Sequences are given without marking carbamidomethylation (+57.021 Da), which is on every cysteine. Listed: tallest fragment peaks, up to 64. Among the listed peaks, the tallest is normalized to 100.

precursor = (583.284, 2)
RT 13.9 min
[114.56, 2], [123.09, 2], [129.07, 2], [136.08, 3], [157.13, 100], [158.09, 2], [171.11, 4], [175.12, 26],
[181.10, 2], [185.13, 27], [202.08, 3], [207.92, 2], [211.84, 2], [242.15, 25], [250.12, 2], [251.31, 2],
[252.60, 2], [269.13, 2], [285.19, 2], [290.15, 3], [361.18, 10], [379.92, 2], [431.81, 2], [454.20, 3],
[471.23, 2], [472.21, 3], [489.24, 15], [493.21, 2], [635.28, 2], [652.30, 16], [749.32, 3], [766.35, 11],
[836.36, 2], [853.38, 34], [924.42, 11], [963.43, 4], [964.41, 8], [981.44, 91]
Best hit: AIGASNYQADR - high, 99%
Modified residues: none; Calculated mass: 1164.5523 Da; Matched intensity: 95%; Bonds covered: 9 of 10; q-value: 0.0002; Residues the ladder does not order: A1-I2
Matched peaks:
* 129.07 = int(GA)
* 136.08 = imm(Y)
* 157.13 = a2
* 158.09 = y1-NH3
* 171.11 = int(IG)
* 175.12 = y1
* 185.13 = b2
* 202.08 = int(SN)
* 242.15 = b3
* 290.15 = y2
* 361.18 = y3
* 454.20 = y8-NH3++
* 471.23 = y4-H2O
* 472.21 = y4-NH3
* 489.24 = y4
* 493.21 = int(SNYQ)
* 635.28 = y5-NH3
* 652.30 = y5
* 749.32 = y6-NH3
* 766.35 = y6
* 836.36 = y7-NH3
* 853.38 = y7
* 924.42 = y8
* 963.43 = y9-H2O
* 964.41 = y9-NH3
* 981.44 = y9

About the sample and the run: Peptides were produced with trypsin as the protease. Setup: Q Exactive, HCD.